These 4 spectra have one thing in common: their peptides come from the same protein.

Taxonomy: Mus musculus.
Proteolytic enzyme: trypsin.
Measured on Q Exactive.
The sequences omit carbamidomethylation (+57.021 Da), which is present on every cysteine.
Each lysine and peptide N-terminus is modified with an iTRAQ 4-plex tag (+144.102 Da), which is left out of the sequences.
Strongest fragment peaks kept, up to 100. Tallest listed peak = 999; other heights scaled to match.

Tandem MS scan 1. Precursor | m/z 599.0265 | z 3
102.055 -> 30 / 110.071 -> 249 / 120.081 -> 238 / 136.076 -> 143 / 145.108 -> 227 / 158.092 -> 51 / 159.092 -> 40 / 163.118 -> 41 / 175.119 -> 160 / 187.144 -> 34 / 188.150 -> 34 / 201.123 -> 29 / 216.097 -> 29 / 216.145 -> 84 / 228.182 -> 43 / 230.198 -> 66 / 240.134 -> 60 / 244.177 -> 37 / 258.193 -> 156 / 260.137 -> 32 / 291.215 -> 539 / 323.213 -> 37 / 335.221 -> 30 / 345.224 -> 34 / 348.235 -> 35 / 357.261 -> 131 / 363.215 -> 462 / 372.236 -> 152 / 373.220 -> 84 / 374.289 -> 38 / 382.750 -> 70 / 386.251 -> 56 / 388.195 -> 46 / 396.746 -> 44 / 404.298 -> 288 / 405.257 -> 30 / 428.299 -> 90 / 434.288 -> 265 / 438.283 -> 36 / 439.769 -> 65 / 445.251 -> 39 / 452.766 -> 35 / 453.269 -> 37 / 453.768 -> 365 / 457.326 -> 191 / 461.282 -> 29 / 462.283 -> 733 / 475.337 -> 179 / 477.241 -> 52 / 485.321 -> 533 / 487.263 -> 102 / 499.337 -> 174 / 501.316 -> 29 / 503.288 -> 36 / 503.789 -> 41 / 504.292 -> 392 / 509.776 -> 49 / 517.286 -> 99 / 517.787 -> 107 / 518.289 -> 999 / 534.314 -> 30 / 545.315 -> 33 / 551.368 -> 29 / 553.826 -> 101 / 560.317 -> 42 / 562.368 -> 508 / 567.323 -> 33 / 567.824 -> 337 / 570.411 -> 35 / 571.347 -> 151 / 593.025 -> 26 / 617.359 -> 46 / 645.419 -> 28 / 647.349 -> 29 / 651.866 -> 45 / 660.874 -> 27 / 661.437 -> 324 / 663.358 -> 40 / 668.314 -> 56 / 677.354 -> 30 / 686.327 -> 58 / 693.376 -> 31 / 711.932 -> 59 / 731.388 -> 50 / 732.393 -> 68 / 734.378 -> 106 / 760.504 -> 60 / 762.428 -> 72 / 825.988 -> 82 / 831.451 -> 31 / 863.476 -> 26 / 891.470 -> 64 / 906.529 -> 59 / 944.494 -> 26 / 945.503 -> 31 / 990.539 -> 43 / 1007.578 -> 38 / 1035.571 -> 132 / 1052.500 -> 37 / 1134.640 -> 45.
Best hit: LDKFNEVVSALK
Reliability: confident
Lower-ranked matches: none in contention
Explained peaks: 518.289 -> b6 2+, 291.215 -> y1, 562.368 -> y4, 453.768 -> b5 2+, 567.824 -> b7 2+, 661.437 -> y5, 404.298 -> y2, 120.081 -> F immonium, 145.108 -> whole tag, 457.326 -> y3-H2O, 475.337 -> y3, 258.193 -> b1, 1035.571 -> b6, 373.220 -> b2, 230.198 -> a1, 760.504 -> y6, 906.529 -> b5, 711.932 -> y10 2+, 509.776 -> b6-NH3 2+, 617.359 -> b8 2+, 651.866 -> b9-H2O 2+, 1134.640 -> b7, 396.746 -> b4 2+, 663.358 -> internal KFNE, 445.251 -> b5-NH3 2+, 1007.578 -> a6, 323.213 -> b3 2+, 345.224 -> a2, 567.323 -> y9-NH3 2+, 534.314 -> internal KFN, 102.055 -> E immonium, 645.419 -> b3, 660.874 -> b9 2+, 593.025 -> precursor-H2O 3+

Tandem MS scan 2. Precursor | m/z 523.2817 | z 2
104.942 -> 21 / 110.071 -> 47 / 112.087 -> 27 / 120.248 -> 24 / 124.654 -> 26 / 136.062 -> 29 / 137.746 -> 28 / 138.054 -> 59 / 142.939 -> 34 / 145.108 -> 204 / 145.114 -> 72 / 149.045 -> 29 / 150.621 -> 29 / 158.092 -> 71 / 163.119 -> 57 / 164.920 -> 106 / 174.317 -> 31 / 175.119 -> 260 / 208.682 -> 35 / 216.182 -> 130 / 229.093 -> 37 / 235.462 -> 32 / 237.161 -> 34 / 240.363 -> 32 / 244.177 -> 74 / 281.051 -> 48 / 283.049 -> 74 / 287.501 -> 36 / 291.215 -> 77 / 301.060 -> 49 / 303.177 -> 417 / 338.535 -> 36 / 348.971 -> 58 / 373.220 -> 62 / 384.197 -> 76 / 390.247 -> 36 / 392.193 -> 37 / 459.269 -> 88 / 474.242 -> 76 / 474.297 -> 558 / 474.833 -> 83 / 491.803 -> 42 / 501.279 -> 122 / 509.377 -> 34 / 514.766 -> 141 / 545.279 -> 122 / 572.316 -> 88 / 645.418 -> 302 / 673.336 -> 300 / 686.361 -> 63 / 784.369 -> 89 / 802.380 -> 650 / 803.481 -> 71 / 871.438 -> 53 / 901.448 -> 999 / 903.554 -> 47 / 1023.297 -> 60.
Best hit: VEQANNAR
Reliability: probable
Lower-ranked matches: none in contention
Explained peaks: 802.380 -> y7, 673.336 -> y6, 175.119 -> y1, 145.108 -> whole tag, 514.766 -> precursor-NH3 2+, 216.182 -> a1, 545.279 -> y5, 501.279 -> b3, 784.369 -> y7-H2O, 572.316 -> b4, 474.242 -> y4, 244.177 -> b1, 158.092 -> y1-NH3, 686.361 -> b5, 373.220 -> b2, 871.438 -> b7, 112.087 -> R-NH3 immonium

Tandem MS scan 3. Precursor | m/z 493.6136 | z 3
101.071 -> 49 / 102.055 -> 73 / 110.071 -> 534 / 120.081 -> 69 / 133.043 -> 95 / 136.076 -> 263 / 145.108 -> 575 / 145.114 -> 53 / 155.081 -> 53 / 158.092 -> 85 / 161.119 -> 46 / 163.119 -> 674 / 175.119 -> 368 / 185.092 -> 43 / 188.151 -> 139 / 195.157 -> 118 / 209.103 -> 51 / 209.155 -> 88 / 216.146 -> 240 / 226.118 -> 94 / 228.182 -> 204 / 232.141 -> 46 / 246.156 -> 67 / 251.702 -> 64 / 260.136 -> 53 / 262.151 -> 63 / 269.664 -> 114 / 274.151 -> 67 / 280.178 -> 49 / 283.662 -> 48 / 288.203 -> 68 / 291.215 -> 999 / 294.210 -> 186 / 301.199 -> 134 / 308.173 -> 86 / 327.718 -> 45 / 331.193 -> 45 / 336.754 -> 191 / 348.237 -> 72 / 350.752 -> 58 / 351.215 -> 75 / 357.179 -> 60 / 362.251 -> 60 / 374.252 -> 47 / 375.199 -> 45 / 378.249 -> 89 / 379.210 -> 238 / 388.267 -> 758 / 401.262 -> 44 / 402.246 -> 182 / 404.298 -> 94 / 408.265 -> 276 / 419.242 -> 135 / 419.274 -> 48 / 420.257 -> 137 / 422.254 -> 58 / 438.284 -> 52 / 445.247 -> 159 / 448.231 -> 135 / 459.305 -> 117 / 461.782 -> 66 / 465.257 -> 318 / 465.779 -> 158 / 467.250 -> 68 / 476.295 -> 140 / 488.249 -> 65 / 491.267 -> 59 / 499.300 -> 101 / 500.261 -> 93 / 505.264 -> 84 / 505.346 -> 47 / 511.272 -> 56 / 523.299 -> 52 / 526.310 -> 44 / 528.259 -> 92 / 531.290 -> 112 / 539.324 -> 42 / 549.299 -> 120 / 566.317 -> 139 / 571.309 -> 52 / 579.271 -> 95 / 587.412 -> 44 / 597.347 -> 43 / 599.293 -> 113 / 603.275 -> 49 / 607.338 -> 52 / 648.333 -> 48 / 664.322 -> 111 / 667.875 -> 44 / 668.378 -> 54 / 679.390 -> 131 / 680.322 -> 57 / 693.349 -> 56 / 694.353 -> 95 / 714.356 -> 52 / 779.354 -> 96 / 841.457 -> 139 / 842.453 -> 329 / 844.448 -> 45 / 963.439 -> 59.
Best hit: KIGLDDEEK
Reliability: probable
Lower-ranked matches: none in contention
Explained peaks: 291.215 -> y1, 145.108 -> whole tag, 408.265 -> b5 2+, 294.210 -> b3 2+, 402.246 -> y2-H2O, 465.779 -> b6 2+, 420.257 -> y2, 549.299 -> y3, 531.290 -> y3-H2O, 664.322 -> y4, 779.354 -> y5, 209.155 -> b1 2+, 102.055 -> E immonium, 350.752 -> b4 2+, 587.412 -> b3

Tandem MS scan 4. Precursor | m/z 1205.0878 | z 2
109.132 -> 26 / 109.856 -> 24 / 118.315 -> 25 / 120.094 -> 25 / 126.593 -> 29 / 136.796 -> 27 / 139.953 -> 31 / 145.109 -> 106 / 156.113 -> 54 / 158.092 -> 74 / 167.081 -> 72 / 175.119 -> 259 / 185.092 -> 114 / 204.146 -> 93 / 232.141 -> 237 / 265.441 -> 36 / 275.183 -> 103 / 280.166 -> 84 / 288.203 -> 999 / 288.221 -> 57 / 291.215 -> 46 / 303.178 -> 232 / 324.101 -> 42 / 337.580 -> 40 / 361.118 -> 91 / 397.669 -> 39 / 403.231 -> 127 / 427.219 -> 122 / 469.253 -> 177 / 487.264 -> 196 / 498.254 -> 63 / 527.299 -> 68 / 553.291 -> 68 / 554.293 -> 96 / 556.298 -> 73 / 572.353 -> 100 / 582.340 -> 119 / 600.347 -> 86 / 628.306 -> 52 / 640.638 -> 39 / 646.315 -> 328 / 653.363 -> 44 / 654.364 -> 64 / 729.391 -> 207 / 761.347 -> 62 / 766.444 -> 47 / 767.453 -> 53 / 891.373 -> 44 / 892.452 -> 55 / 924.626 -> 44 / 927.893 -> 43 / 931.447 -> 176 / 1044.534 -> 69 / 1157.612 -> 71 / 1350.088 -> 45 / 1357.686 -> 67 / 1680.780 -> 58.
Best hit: SAPSLEYCAELLGLDQDDLR
Reliability: confident
Lower-ranked matches: none in contention
Explained peaks: 288.203 -> y2, 646.315 -> y5, 175.119 -> y1, 232.141 -> b1, 303.178 -> b2, 729.391 -> b6, 487.264 -> b4, 469.253 -> b4-H2O, 931.447 -> y8, 403.231 -> y3, 427.219 -> internal PSLE, 582.340 -> b5-H2O, 185.092 -> internal PS, 145.109 -> whole tag, 275.183 -> a2, 572.353 -> a5, 204.146 -> a1, 361.118 -> internal CAE, 600.347 -> b5, 158.092 -> y1-NH3, 167.081 -> internal PS-H2O, 1157.612 -> y10, 1044.534 -> y9, 1357.686 -> y12, 761.347 -> y6, 1680.780 -> y14, 892.452 -> b7, 628.306 -> y5-H2O, 324.101 -> internal YC

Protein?
Unconventional myosin-VI (Myo6, Q64331).

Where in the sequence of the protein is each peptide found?
KIGLDDEEK (326-334), SAPSLEYCAELLGLDQDDLR (368-387), VEQANNAR (413-420), LDKFNEVVSALK (850-861).

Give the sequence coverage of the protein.
The coverage comes to 49 of 1262 residues, or 4%.